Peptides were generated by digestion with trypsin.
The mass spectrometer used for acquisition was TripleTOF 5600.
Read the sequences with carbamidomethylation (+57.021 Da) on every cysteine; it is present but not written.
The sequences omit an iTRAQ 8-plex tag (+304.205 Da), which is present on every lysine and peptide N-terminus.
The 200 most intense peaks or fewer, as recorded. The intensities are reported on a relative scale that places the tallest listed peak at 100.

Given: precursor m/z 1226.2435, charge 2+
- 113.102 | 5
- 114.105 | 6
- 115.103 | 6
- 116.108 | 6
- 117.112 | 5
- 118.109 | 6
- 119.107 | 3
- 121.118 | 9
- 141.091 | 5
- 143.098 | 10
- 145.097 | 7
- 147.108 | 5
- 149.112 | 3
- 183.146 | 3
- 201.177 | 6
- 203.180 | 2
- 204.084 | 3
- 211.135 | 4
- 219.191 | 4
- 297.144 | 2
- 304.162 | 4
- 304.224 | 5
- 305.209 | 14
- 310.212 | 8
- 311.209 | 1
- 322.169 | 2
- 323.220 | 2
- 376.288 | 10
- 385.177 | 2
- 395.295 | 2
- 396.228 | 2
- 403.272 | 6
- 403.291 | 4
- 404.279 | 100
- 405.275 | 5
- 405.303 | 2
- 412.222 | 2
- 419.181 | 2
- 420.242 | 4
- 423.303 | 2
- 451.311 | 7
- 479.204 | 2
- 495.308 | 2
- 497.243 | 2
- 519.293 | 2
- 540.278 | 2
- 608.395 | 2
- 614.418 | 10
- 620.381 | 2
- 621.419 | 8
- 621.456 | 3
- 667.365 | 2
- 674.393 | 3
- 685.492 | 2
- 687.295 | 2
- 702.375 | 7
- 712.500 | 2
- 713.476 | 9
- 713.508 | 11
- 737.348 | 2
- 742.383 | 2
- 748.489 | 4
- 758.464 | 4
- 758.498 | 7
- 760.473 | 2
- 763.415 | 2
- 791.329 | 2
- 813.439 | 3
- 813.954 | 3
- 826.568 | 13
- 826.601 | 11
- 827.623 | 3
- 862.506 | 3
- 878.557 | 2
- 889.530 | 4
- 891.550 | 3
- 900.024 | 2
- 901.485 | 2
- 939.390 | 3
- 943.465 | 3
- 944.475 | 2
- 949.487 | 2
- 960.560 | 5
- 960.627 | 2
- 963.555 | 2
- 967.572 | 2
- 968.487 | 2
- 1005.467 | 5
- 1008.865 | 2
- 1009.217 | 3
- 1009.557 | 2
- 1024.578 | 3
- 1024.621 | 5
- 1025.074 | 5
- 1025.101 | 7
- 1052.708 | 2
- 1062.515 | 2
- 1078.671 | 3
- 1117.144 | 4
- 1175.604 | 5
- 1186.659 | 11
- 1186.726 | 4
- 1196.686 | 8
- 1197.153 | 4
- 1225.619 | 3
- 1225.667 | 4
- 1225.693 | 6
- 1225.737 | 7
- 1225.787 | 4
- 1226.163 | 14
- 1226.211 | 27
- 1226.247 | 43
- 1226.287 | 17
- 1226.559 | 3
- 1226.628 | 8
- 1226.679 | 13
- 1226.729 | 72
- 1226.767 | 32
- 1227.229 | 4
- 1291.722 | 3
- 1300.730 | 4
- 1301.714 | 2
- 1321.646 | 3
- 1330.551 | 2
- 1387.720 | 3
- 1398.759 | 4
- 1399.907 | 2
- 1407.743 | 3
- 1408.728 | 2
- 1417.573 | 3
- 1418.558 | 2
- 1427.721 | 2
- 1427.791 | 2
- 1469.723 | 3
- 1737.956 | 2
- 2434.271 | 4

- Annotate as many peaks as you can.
  451.311 is y1 +K | 621.419 is y3 +GI | 889.530 is y5 +MH | 960.560 is y6 +A | 1186.659 is y8 +PE | 813.439 is y12 2+ | 1024.578 is y16 2+ | 404.279 is b1 +V | 614.418 is b3 +PL | 713.476 is b4 +V | 826.568 is b5 +I | 376.288 is a1 | 685.492 is a4 | 1226.211 is prec 2+ | 310.212 is internal PLV | 113.102 is reporter | 114.105 is reporter | 115.103 is reporter | 116.108 is reporter | 117.112 is reporter | 118.109 is reporter | 119.107 is reporter | 121.118 is reporter | 1025.074 is y16 2+ 13C

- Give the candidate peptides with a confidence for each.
  VPLVIPEVNPEAMHGIK (0.99)

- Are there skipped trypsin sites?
  None present.

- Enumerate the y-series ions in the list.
  y1, y3, y5, y6, y8, y12 and y16.

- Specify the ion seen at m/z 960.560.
  The ion observed at m/z 960.560 is y6. It represents the last 6 residues (AMHGIK), charge 1+.